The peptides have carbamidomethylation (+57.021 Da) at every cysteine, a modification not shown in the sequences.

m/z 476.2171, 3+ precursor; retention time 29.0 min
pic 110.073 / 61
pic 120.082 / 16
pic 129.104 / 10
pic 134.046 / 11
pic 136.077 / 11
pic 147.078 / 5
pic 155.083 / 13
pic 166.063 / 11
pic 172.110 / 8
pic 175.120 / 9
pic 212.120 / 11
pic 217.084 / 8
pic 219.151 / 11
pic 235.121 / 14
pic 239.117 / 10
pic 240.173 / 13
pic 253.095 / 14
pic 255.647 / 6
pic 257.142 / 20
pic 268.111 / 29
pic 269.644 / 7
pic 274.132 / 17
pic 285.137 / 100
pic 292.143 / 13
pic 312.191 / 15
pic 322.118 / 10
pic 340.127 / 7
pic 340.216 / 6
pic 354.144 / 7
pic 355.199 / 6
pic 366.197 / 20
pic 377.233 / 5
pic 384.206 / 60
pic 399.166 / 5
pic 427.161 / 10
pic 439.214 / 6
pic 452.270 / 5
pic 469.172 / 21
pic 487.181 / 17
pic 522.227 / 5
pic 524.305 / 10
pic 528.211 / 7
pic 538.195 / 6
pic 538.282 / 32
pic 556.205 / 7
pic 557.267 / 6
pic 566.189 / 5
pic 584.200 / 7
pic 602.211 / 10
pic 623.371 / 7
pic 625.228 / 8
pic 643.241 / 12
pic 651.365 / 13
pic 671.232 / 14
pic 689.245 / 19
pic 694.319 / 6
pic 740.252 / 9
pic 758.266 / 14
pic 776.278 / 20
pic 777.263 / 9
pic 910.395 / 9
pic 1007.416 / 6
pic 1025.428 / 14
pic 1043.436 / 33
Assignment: VFHPGISSN[Deamidated]HTDD, 0.99
Formula: C61H87N17O23
Theoretical neutral mass: 1425.6161 Da
Precursor mass error: +9.4 ppm
Matched intensity: 71%
Backbone bonds with an ion: 7 of 12
Protein: Iduronate 2-sulfatase (IDS, P22304)
Residues: 136-148
Taxon: Homo sapiens
Precursor neutral mass: 1425.629 Da
Order taken from the database: V1-H3, P4-G5, H10-D12
Peak assignments:
ion	m/z
int(FH)	285.137
immonium H	110.073
b3	384.206
y10	1043.436
b5	538.282
y4-H2O	469.172
y7	776.278
b3-H2O	366.197
int(FH-CO)	257.142
y6	689.245
y4	487.181
immonium F	120.082
y7-H2O	758.266
y6-H2O	671.232
int(HP)	235.121
int(N[Deamidated]H)	253.095
y10-H2O	1025.428
b6	651.365
int(PG)	155.083
int(HPG)	292.143
a2	219.151
y1	134.046
int(SN[Deamidated]H-H2O)	322.118
int(SSN[Deamidated]H)	427.161
int(HT)	239.117
y5	602.211
int(TD)	217.084
a6	623.371
b5^2	269.644
int(SN[Deamidated]H)	340.127
int(N[Deamidated]HT)	354.144
y5-H2O	584.200
int(FHPG)	439.214
int(PGIS)	355.199
y10^2	522.227

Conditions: Taxonomy: Homo sapiens. Method used for fragmentation: HCD.